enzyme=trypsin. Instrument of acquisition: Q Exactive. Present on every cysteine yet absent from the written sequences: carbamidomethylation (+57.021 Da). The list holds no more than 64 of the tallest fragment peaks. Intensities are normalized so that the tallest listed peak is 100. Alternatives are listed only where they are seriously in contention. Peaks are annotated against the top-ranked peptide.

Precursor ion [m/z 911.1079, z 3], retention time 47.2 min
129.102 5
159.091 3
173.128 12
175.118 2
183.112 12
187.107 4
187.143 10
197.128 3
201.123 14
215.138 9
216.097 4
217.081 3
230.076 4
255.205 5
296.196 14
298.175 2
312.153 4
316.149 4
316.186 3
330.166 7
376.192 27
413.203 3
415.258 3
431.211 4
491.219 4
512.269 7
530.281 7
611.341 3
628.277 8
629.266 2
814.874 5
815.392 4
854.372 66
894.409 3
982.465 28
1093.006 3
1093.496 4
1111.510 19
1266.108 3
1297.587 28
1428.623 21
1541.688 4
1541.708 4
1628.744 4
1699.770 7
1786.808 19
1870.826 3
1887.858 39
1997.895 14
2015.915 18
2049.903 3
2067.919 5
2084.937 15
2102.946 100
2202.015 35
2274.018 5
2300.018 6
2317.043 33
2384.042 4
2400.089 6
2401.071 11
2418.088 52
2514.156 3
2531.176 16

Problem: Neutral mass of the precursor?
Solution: It is 2730.302 Da, since (m/z − 1.00728) × 3 gives that value.

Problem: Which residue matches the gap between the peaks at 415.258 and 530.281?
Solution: Delta = 115.023; match: aspartate (D) (residue mass 115.027).

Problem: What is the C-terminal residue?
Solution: Arginine (R)

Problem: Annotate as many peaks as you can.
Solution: 159.091 imm. W, 173.128 a2, 175.118 y1, 183.112 b2-18, 187.107 int VS, 187.143 int TL-28, 197.128 int TL-18, 201.123 b2, 215.138 int TL, 216.097 int SQ, 217.081 int TD, 230.076 int DGG, 296.196 b3-18, 298.175 int TLT-18, 312.153 int LTD-18, 316.149 int TDV, 316.186 int TLT, 330.166 int LTD, 376.192 y4, 415.258 b4, 431.211 int LMW, 491.219 y5, 512.269 b5-18, 530.281 b5, 611.341 b6-18, 628.277 y6, 814.874 y14^2, 854.372 y8, 982.465 y9, 1093.006 y20-17^2, 1093.496 y10-18, 1111.510 y10, 1297.587 y11, 1428.623 y12, 1541.708 y13, 1628.744 y14, 1699.770 y15, 1786.808 y16, 1870.826 y17-17, 1887.858 y17, 1997.895 y18-18, 2015.915 y18, 2084.937 y19-18, 2102.946 y19, 2202.015 y20, 2300.018 y21-17, 2317.043 y21, 2400.089 y22-18, 2401.071 y22-17, 2418.088 y22, 2514.156 y23-17, 2531.176 y23

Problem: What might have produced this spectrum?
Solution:
- VTLTDVSQTSASLMWEKPEHDGGSR: 99%

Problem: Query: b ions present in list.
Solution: b2, b4 and b5.

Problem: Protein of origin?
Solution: Titin (Ttn, A2ASS6), residues 26008 to 26032.

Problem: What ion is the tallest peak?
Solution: The ion observed at m/z 2102.946 is y19. It represents the last 19 residues (SQTSASLMWEKPEHDGGSR), charge 1+.

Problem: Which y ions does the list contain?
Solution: y1, y4, y5, y6, y8, y9, y10, y11, y12, y13, y14, y15, y16, y17, y18, y19, y20, y21, y22 and y23.